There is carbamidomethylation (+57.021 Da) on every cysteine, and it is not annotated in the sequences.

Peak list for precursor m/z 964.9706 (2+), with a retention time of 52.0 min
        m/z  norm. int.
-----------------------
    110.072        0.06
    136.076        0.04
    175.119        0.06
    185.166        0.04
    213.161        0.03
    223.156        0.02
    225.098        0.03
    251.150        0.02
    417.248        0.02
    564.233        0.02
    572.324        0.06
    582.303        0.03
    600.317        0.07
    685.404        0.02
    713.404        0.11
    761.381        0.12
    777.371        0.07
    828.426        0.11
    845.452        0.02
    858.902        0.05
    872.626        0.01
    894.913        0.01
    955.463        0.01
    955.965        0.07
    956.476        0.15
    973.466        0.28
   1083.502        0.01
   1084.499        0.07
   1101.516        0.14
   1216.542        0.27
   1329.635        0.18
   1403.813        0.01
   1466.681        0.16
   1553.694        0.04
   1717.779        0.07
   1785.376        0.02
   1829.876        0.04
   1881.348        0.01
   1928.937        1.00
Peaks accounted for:
ion	m/z
imm. H	110.072
imm. Y	136.076
y1	175.119
a2	185.166
b2	213.161
internal HL-CO	223.156
internal SH	225.098
internal HL	251.150
y3	417.248
a5	572.324
b5-H2O	582.303
b5	600.317
a6	685.404
b6	713.404
y6	761.381
y13^2+	777.371
b7	828.426
y14^2+	858.902
y8-H2O	955.463
precursor-H2O^2+	955.965
b8	956.476
y8	973.466
y9-H2O	1083.502
y9-NH3	1084.499
y9	1101.516
y10	1216.542
y11	1329.635
y12	1466.681
y13	1553.694
y15	1829.876
precursor	1928.937
Leading candidate: VLYSHLDQPDSQEIER
Match probability: 0.99
PTMs: none
Mass error: -0.5 ppm
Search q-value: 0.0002
Protein: Aconitate hydratase, mitochondrial (mAcon2, Q8T4D6)
Species: Drosophila melanogaster
Order taken from the database: P9-D10, S11-E13, I14-E15

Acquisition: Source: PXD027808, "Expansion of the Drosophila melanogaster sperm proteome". organism=Drosophila melanogaster. Experimental condition: strain: w1118; material: sperm from seminal vesicles; time: 7 days old; medium: cornmeal medium. Protease: trypsin. Instrument: Q Exactive.